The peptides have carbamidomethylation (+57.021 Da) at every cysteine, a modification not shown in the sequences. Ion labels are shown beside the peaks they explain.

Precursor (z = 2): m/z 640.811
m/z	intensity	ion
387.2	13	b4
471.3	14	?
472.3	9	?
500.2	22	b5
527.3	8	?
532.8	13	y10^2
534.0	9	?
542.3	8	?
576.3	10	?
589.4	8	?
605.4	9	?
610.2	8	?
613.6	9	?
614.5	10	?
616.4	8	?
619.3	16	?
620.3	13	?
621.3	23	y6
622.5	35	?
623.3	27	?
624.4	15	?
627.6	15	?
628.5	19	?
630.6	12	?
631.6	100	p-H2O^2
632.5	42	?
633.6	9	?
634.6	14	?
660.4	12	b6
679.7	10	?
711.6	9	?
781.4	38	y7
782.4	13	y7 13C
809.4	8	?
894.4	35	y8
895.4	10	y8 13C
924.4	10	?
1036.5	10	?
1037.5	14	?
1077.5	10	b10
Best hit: DTGLLCSTTQGK, confident
PTMs: only the fixed ones
Calculated mass: 1279.6078 Da
Explained intensity: 43%
Bonds covered: 5 of 11
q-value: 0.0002
From protein: Alpha-mannosidase (MAN2A1, F6VHV0)
Position in protein: 1084-1095
Protein's organism: Equus caballus
Order not fixed by the main ion series: D1-T2, G3-L4, S7-Q10, G11-K12

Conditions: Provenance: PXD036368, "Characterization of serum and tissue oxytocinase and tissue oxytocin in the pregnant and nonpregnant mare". The sample was prepared from Equus caballus. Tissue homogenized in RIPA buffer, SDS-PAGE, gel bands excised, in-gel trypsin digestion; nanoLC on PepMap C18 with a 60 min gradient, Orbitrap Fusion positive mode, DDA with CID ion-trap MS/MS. The enzyme used for digestion was trypsin. The spectra were recorded on Orbitrap Fusion. The fragment scans are low resolution (about ±0.5 m/z).